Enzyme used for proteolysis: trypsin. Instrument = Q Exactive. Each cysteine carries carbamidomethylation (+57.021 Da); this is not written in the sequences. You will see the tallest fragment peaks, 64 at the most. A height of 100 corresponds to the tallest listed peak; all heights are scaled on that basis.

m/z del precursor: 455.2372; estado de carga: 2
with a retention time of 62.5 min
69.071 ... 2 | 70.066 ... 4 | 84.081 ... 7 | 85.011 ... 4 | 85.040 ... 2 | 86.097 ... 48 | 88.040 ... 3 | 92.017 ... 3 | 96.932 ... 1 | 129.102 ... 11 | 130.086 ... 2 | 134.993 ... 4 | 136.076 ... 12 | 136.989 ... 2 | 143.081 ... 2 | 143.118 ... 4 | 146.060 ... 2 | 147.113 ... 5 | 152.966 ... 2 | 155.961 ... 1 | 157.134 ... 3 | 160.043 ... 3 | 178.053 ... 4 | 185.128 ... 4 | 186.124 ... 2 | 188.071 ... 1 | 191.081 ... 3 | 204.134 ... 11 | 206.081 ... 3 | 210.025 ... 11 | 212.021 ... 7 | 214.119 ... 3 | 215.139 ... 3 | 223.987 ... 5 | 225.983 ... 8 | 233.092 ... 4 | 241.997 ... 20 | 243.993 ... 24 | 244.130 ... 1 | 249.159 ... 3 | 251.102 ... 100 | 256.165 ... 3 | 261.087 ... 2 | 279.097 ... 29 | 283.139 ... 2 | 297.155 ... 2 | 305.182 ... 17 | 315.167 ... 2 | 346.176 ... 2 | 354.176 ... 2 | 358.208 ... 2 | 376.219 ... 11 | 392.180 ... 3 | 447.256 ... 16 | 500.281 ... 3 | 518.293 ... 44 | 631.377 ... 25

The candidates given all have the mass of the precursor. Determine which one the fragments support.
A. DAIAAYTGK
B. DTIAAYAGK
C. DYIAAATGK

C, which is DYIAAATGK.

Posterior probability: 0.99
Peaks accounted for:
251.102,a2
86.097,Imm-L/I
518.293,y6
279.097,b2
631.377,y7
305.182,y3
447.256,y5
136.076,Imm-Y
376.219,y4
204.134,y2
129.102,y1-H2O
84.081,Imm-K-NH3
147.113,y1
185.128,int. IA
392.180,b3
214.119,int. AAA
88.040,a1
157.134,int. IA-CO
500.281,y6-H2O
256.165,int. IAA
315.167,int. AAAT
261.087,b2-H2O
186.124,y2-H2O
130.086,y1-NH3
358.208,y4-H2O
143.081,int. AA
244.130,int. AAT